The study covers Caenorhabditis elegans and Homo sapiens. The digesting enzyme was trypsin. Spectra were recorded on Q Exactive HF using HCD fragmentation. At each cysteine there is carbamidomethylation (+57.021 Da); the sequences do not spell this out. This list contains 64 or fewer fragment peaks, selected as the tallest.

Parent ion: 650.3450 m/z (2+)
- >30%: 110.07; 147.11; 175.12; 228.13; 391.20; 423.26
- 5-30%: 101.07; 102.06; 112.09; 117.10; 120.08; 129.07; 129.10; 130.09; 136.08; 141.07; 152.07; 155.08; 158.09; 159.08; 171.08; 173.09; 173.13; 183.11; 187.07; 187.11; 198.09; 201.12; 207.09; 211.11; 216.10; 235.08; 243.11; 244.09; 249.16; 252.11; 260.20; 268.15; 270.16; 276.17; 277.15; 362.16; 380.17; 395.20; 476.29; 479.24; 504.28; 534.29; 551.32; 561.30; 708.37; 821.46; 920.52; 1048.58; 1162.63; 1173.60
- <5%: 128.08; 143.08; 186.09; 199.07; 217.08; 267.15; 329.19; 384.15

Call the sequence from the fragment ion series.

Precursor m/z 650.3450 at 2+ works out to 1298.675 Da neutral mass.

From the C-terminus, the y series, with water plus one proton (19.018) as its origin:
y1 175.12: +156.10 = R
y(n) 504.28: +329.16 = a gap of unknown composition
y(n) 561.30: +57.02 = G
y(n) 708.37: +147.07 = F
y(n) 821.46: +113.09 = L/I
y(n) 920.52: +99.06 = V
y(n) 1048.58: +128.06 = Q
y(n) 1162.63: +114.05 = N
The gap from the last y ion to the whole peptide (MH+) is 137.05, which corresponds to H

b ladder from the N-terminus, baseline proton = 1.007:
b2 252.11: +251.10 = a gap that may be H + N (this step gives no order)
b3 380.17: +128.06 = Q
b4 479.24: +99.07 = V

What the steps support is HNQVLFG(329.16 Da)R; they leave the rest open. L = Leu or Ile.

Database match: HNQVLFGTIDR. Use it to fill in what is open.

TID accounts for the 329.16 gap (calc. 329.159).
Calculated mass 1298.673 Da; observed 1298.675 Da.

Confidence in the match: very high
What each peak is:
101.07,immonium Q
110.07,immonium H
112.09,immonium R-NH3
120.08,immonium F
158.09,y1-NH3
175.12,y1
235.08,b2-NH3
252.11,b2
362.16,b3-H2O
380.17,b3
479.24,b4
504.28,y4
561.30,y5
708.37,y6
821.46,y7
920.52,y8
1048.58,y9
1162.63,y10